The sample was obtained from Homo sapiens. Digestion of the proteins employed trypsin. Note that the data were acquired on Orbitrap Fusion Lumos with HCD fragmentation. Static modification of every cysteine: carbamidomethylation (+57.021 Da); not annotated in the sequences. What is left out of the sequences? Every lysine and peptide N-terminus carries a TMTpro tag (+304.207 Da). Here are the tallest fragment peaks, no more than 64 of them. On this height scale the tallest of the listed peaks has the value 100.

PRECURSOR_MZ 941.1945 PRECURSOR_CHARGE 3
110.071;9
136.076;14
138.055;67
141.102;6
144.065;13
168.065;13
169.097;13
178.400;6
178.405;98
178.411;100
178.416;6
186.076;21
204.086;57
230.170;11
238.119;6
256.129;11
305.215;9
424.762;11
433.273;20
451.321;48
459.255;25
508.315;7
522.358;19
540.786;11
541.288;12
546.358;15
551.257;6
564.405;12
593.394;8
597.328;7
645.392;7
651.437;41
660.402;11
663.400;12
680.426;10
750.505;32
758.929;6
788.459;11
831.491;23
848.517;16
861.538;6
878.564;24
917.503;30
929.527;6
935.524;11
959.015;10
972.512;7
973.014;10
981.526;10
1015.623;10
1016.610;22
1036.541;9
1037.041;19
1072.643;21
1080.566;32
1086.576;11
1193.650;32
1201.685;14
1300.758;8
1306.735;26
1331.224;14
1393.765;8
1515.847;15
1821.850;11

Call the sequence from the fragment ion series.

Precursor: m/z 941.1945; charge: 3+; neutral mass: 2820.562 Da.

The y series is read from the C-terminus and starts from water plus a proton (19.018):
y1 451.321: +432.303 = K(+304.21)
y2 564.405: +113.084 = L/I
y3 651.437: +87.032 = S
y4 750.505: +99.068 = V
y5 878.564: +128.059 = Q
y6 1015.623: +137.059 = H
y7 1072.643: +57.020 = G
y8 1201.685: +129.042 = E
y9 1300.758: +99.073 = V
y11 1515.847: +215.089 = a mass that would fit N + T, or Q + S
Difference between MH+ and the last y ion: 1305.72 = an open gap

b series from the N-terminal end, starting value H+ (1.007):
b1 433.273: +432.266 = Q with the terminal +304.21
b2 546.358: +113.085 = L/I
b3 660.402: +114.044 = N
b4 788.459: +128.057 = Q
b5 917.503: +129.044 = E
b6 1080.566: +163.063 = Y
b7 1193.650: +113.084 = L/I
b8 1306.735: +113.085 = L/I
b9 1393.765: +87.030 = S

Between the cleavages of b 1393.765 and y 1300.758, by the precursor mass: 128.05 = Q

The matched peptide reads QINQEYLISQVEGHQVSLK and has a calculated mass of 2820.563 Da. Telling L from I takes more than these masses.

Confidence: 0.99
Peak assignments: H immonium at 110.071, Y immonium at 136.076, whole tag at 305.215, b1 at 433.273, y1 at 451.321, y6^2+ at 508.315, b2 at 546.358, y2 at 564.405, y3 at 651.437, b3 at 660.402, y4 at 750.505, b4 at 788.459, y5-NH3 at 861.538, y5 at 878.564, b5 at 917.503, p-NH3^3+ at 935.524, b14^2+ at 972.512, b14^2+ isotope at 973.014, y6 at 1015.623, b15^2+ at 1036.541, b15^2+ isotope at 1037.041, y7 at 1072.643, b6 at 1080.566, b7 at 1193.650, y8 at 1201.685, y9 at 1300.758, b8 at 1306.735, b9 at 1393.765, y11 at 1515.847